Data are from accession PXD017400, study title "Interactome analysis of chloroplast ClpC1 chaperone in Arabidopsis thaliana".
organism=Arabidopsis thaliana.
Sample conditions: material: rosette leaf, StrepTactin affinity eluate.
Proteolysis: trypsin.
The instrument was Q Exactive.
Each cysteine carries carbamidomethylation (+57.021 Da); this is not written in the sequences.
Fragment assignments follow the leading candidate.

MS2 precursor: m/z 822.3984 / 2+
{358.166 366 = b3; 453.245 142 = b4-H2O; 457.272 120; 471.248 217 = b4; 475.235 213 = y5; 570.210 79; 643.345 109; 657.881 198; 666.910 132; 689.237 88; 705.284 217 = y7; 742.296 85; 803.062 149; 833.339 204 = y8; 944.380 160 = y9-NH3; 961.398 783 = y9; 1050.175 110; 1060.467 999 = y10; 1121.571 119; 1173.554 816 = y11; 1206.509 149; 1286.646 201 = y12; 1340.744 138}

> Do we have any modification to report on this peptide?
No modification to report.

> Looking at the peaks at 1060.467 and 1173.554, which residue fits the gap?
The gap equals 113.087 and corresponds to leucine or isoleucine (L/I), which has a residue mass of 113.084.

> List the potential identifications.
EVEILVQQDDGGGER
Posterior probability: 0.99
Not ruled out: n/a

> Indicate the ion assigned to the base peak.
m/z 1060.467 = y10; the last 10 residues (VQQDDGGGER), charge 1+.

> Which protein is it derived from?
ABC transporter F family member 1 (ABCF1, Q9FJH6), residues 158 to 172.

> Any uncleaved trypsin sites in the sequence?
No missed sites.